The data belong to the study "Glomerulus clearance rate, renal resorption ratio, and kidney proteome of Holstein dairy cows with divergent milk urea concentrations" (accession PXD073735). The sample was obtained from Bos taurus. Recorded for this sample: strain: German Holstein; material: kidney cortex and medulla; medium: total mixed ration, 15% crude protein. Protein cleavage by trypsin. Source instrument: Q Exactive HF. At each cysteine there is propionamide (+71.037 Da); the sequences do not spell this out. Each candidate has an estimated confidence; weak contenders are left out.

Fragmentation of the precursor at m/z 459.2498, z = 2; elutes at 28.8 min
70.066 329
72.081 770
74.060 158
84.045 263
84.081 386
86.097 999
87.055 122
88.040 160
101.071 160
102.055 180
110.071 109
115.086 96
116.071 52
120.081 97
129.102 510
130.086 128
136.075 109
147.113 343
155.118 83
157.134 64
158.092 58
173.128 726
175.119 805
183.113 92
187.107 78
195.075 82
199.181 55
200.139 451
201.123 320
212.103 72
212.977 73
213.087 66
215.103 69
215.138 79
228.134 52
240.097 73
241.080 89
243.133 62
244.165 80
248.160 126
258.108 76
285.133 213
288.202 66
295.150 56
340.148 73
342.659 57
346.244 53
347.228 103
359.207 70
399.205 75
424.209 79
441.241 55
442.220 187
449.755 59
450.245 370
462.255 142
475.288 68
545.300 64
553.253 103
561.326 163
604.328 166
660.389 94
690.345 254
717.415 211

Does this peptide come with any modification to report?
No.

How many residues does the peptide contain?
Length: 8 residues.

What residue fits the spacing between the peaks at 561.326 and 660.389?
The two peaks differ by 99.063; this matches valine (V), residue mass 99.068.

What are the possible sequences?
#1 QEVVDVTK [0.99]

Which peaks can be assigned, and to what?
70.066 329 unassigned
72.081 770 V immonium
74.060 158 T immonium
84.045 263 E-H2O immonium
84.081 386 K-NH3 immonium
86.097 999 unassigned
87.055 122 unassigned
88.040 160 D immonium
101.071 160 a1
102.055 180 E immonium
110.071 109 unassigned
115.086 96 unassigned
116.071 52 unassigned
120.081 97 unassigned
129.102 510 y1-H2O
130.086 128 y1-NH3
136.075 109 unassigned
147.113 343 y1
155.118 83 unassigned
157.134 64 unassigned
158.092 58 unassigned
173.128 726 unassigned
175.119 805 unassigned
183.113 92 unassigned
187.107 78 unassigned
195.075 82 unassigned
199.181 55 unassigned
200.139 451 unassigned
201.123 320 unassigned
212.103 72 unassigned
212.977 73 unassigned
213.087 66 unassigned
215.103 69 unassigned
215.138 79 unassigned
228.134 52 unassigned
240.097 73 b2-H2O
241.080 89 b2-NH3
243.133 62 unassigned
244.165 80 unassigned
248.160 126 y2
258.108 76 b2
285.133 213 unassigned
288.202 66 unassigned
295.150 56 unassigned
340.148 73 b3-NH3
342.659 57 unassigned
346.244 53 unassigned
347.228 103 y3
359.207 70 unassigned
399.205 75 unassigned
424.209 79 unassigned
441.241 55 unassigned
442.220 187 unassigned
449.755 59 unassigned
450.245 370 prec-H2O++
462.255 142 y4
475.288 68 unassigned
545.300 64 unassigned
553.253 103 unassigned
561.326 163 y5
604.328 166 unassigned
660.389 94 y6
690.345 254 unassigned
717.415 211 unassigned

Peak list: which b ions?
b2.

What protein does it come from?
Golgin A4 (GOLGA4, A0A3Q1N365), residues 513 to 520.